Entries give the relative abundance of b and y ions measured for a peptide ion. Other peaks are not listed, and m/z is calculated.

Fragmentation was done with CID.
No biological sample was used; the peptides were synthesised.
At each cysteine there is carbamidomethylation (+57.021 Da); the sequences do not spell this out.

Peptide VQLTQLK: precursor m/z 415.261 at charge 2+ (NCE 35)
'228.134','330' [b2]
'260.197','20' [y2]
'341.218','60' [b3]
'365.727','70' [y6^2+]
'388.255','20' [y3]
'489.303','180' [y4]
'602.387','999' [y5]
'683.409','10' [b6]
'730.446','50' [y6]

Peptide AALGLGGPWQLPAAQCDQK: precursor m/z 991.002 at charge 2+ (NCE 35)
'390.198','10' [y3]
'426.271','20' [b5]
'483.293','30' [b6]
'540.314','30' [b7]
'550.229','70' [y4]
'678.288','100' [y5]
'721.348','30' [y12^2+]
'749.325','140' [y6]
'778.370','60' [y14^2+]
'820.362','30' [y7]
'823.446','40' [b9]
'834.912','20' [y15^2+]
'863.422','140' [y16^2+]
'917.415','999' [y8]
'919.965','180' [y17^2+]
'951.505','170' [b10]
'1030.499','300' [y9]
'1064.589','500' [b11]
'1158.557','60' [y10]
'1161.641','10' [b12]
'1232.679','60' [b13]
'1303.716','80' [b14]
'1431.774','60' [b15]
'1441.689','100' [y12]
'1498.711','80' [y13]
'1555.732','90' [y14]
'1706.832','50' [b17]
'1834.891','10' [b18]

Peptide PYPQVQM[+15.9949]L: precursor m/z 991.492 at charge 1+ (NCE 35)
'407.196','20' [y3]
'486.235','40' [b4]
'506.264','30' [y4]
'585.303','90' [b5]
'713.362','100' [b6]
'731.376','999' [y6]
'860.397','80' [b7]
'894.439','30' [y7]

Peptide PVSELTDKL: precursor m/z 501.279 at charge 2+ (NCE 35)
'197.128','235' [b2]
'260.197','103' [y2]
'284.160','59' [b3]
'375.224','44' [y3]
'413.203','88' [b4]
'435.732','323' [b8^2+]
'476.271','103' [y4]
'526.287','103' [b5]
'589.356','118' [y5]
'627.335','88' [b6]
'718.398','73' [y6]
'742.362','220' [b7]
'805.430','999' [y7]
'870.457','176' [b8]
'904.499','73' [y8]

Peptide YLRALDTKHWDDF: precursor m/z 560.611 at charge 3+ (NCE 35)
'166.086','30' [y1]
'281.113','20' [y2]
'474.714','140' [y7^2+]
'532.228','10' [y8^2+]
'549.806','30' [b9^2+]
'642.846','30' [b10^2+]
'700.359','110' [b11^2+]
'702.339','20' [y11^2+]
'719.278','20' [y5]
'732.404','160' [b6]
'757.873','999' [b12^2+]
'758.881','340' [y12^2+]

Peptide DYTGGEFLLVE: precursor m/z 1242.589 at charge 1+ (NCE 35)
'620.365','10' [y5]
'770.299','30' [b7]
'863.451','30' [y8]
'883.383','170' [b8]
'964.499','30' [y9]
'996.467','599' [b9]
'1095.536','999' [b10]

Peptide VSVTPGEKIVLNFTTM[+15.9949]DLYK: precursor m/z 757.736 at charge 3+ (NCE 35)
'269.647','20' [y4^2+]
'310.176','30' [y2]
'387.224','100' [b4]
'423.260','20' [y3]
'456.263','10' [b9^2+]
'505.798','20' [b10^2+]
'517.747','20' [y8^2+]
'538.287','70' [y4]
'562.340','30' [b11^2+]
'574.768','40' [y9^2+]
'619.361','50' [b12^2+]
'631.310','50' [y10^2+]
'670.341','40' [b7]
'680.844','30' [y11^2+]
'685.323','70' [y5]
'692.895','140' [b13^2+]
'737.387','70' [y12^2+]
'743.419','60' [b14^2+]
'786.370','130' [y6]
'801.434','10' [y13^2+]
'867.461','30' [b16^2+]
'887.418','250' [y7]
'894.466','40' [y15^2+]
'911.520','40' [b9]
'924.974','50' [b17^2+]
'942.992','999' [y16^2+]
'981.516','100' [b18^2+]
'993.516','340' [y17^2+]
'1010.588','60' [b10]
'1034.486','120' [y8]
'1043.050','170' [y18^2+]
'1063.048','40' [b19^2+]
'1086.567','70' [y19^2+]
'1123.672','30' [b11]
'1148.529','70' [y9]
'1237.715','10' [b12]
'1261.613','20' [y10]